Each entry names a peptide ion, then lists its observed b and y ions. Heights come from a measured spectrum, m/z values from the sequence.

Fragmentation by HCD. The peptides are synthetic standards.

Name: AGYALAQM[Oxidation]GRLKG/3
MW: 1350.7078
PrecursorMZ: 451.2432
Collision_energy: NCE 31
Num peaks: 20
129.066 250 b2
204.134 140 y2
292.129 869 b3
317.218 40 y3
339.192 30 y6^2+
363.166 180 b4
403.221 290 y7^2+
438.740 999 y8^2+
473.319 20 y4
476.250 40 b5
495.282 859 y9^2+
530.341 370 y5
530.800 749 y10^2+
612.332 130 y11^2+
640.843 170 y12^2+
677.376 400 y6
805.435 250 y7
876.472 410 y8
989.556 60 y9
1060.593 30 y10

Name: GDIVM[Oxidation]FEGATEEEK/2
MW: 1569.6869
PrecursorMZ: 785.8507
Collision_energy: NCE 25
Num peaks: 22
147.113 110 y1
173.056 40 b2
276.155 110 y2
286.140 689 b3
385.208 270 b4
405.198 90 y3
532.244 210 b5
534.241 80 y4
593.750 200 y10^2+
635.288 190 y5
643.284 360 y11^2+
679.312 60 b6
699.826 90 y12^2+
706.325 50 y6
763.347 749 y7
808.355 130 b7
865.376 40 b8
892.389 529 y8
1039.458 999 y9
1186.493 789 y10
1285.562 190 y11
1295.546 70 b12

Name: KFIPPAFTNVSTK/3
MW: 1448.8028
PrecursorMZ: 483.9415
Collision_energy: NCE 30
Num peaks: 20
147.113 190 y1
243.657 120 b4^2+
248.160 110 y2
276.171 60 b2
292.184 140 b5^2+
325.179 30 y6^2+
335.193 400 y3
389.255 739 b3
398.714 70 y7^2+
434.261 190 y4
482.759 90 y9^2+
486.307 999 b4
531.285 280 y10^2+
548.304 470 y5
649.352 899 y6
654.397 859 b6
796.420 589 y7
801.466 140 b7
867.457 260 y8
964.510 80 y9

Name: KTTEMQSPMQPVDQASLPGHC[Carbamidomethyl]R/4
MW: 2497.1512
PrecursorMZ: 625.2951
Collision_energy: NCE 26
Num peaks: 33
313.645 80 y5^2+
335.150 10 y2
360.173 20 b6^2+
403.689 50 b7^2+
446.219 170 y12^3+
452.216 70 b8^2+
460.240 30 b4
513.251 20 y9^2+
517.736 30 b9^2+
529.230 10 y4
564.936 90 y15^3+
570.764 80 y10^2+
581.765 60 b10^2+
591.281 50 b5
593.947 30 y16^3+
620.299 40 y11^2+
626.283 270 y5
668.825 999 y12^2+
719.339 70 b6
732.854 80 y13^2+
739.367 30 y6
798.375 30 y14^2+
806.371 240 b7
826.399 50 y7
846.901 90 y15^2+
890.417 40 y16^2+
897.436 30 y8
954.446 10 y17^2+
1025.495 20 y9
1034.464 120 b9
1140.521 20 y10
1162.523 60 b10
1336.643 10 y12

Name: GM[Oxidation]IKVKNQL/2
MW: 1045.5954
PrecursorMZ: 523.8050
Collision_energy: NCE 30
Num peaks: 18
132.102 50 y1
205.064 999 b2
260.160 160 y2
318.148 280 b3
365.235 80 y6^2+
374.203 130 y3
394.228 100 b7^2+
421.777 250 y7^2+
446.243 70 b4
458.258 310 b8^2+
495.294 110 y8^2+
502.298 270 y4
545.312 330 b5
601.367 420 y5
673.407 130 b6
729.462 619 y6
787.449 130 b7
842.546 360 y7

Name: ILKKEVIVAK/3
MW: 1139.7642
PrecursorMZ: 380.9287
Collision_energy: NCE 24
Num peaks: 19
147.113 340 y1
215.655 40 y4^2+
218.150 150 y2
227.175 100 b2
242.186 90 b4^2+
306.708 30 b5^2+
317.218 220 y3
356.242 70 b6^2+
393.758 40 y7^2+
412.784 30 b7^2+
430.302 150 y4
457.805 559 y8^2+
462.318 30 b8^2+
497.837 30 b9^2+
514.347 999 y9^2+
529.371 70 y5
658.413 90 y6
711.476 80 b6
786.508 180 y7

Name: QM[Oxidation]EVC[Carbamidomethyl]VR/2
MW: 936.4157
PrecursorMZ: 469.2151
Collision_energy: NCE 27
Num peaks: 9
175.119 170 y1
267.147 10 y4^2+
274.187 190 y2
276.101 60 b2
405.186 60 y6^2+
434.218 999 y3
533.286 380 y4
662.329 859 y5
809.364 60 y6

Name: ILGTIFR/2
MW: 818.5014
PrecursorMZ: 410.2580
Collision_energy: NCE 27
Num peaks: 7
175.119 30 y1
227.175 110 b2
322.187 20 y2
435.271 30 y3
536.319 40 y4
593.341 999 y5
706.425 320 y6

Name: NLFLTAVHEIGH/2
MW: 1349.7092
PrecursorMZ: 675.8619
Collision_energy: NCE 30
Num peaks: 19
156.077 270 y1
213.098 210 y2
228.134 869 b2
326.182 140 y3
375.203 999 b3
432.222 140 y8^2+
455.225 130 y4
488.287 80 b4
488.764 90 y9^2+
562.298 330 y10^2+
592.284 460 y5
618.840 90 y11^2+
691.352 230 y6
762.389 290 y7
863.437 759 y8
976.521 639 y9
1025.542 50 b9
1123.589 519 y10
1138.625 70 b10

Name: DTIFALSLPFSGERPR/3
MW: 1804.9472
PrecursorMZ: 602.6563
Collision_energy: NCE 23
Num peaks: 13
217.082 80 b2
330.166 80 b3
473.249 80 y8^2+
477.234 40 b4
529.791 270 y9^2+
548.271 70 b5
573.307 629 y10^2+
629.849 330 y11^2+
661.356 70 b6
665.367 470 y12^2+
738.902 999 y13^2+
748.388 40 b7
795.444 200 y14^2+